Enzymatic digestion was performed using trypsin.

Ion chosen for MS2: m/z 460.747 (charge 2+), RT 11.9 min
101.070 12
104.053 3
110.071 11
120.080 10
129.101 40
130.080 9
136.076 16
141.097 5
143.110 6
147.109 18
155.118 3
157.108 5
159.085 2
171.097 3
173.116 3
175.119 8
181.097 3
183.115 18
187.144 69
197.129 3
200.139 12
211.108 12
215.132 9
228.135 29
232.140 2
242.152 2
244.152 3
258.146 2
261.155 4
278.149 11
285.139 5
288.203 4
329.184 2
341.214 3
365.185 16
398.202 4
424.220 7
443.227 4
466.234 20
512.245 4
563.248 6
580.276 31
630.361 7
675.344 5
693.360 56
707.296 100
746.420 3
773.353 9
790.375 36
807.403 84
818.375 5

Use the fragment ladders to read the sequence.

Precursor: m/z 460.747; charge: 2+; neutral mass: 919.479 Da.

Reading the y ions from the C-terminus, with water plus a proton (19.018) as the start:
y ion 365.185: +346.167 = an unresolved gap
y ion 466.234: +101.049 = T
y ion 580.276: +114.042 = N
y ion 693.360: +113.084 = L/I
y ion 807.403: +114.043 = N
From the last y ion to the whole peptide (MH+): 113.08 = L/I

Combined: LNLNT<346.167>. These steps give only the mass of each gap. L = Leu or Ile.

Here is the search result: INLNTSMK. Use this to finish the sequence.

The gap of 346.167 is SMK, calculated 346.167.
Calculated mass 919.480 Da; observed 919.479 Da.

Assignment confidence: high
Annotated peaks: y3 at 365.19 | y4 at 466.23 | y5 at 580.28 | y6 at 693.36 | y7 at 807.40 | b2 at 228.14 | y1-H2O at 129.10 | y5-NH3 at 563.25 | y6-H2O at 675.34 | y7-NH3 at 790.38 | b2-NH3 at 211.11 | a2 at 200.14 | LNT internal at 329.18 | NLNT internal at 443.23 | immonium M at 104.05